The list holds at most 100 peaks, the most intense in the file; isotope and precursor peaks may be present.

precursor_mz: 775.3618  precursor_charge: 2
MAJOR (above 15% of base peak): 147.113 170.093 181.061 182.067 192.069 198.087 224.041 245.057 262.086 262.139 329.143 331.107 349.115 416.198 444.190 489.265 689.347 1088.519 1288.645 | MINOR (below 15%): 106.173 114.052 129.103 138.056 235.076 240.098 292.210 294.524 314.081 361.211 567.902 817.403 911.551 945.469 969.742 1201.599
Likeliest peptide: NM[Oxidation]SIE[Methyl]QQAEQVDK (prob. 0.90)
Intensity explained: 60%; Protein's organism: Bacillus subtilis
Peaks accounted for: b2 = 262.086, y9 = 1088.519, b3-18 = 331.107, y2 = 262.139, y11 = 1288.645, y6 = 689.347, b2-64 = 198.087, y1 = 147.113, y4 = 489.265, b3 = 349.115, internal QAE = 329.143, b2-17 = 245.057, b4-18 = 444.190, y7 = 817.403, y3 = 361.211, y8 = 945.469, y10 = 1201.599, y1-18 = 129.103, internal M[Oxidation]S = 235.076

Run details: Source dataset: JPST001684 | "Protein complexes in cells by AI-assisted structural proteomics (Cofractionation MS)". Sample species: Bacillus subtilis subsp. subtilis str. 168. Protein cleavage by trypsin. Instrument used: Q Exactive.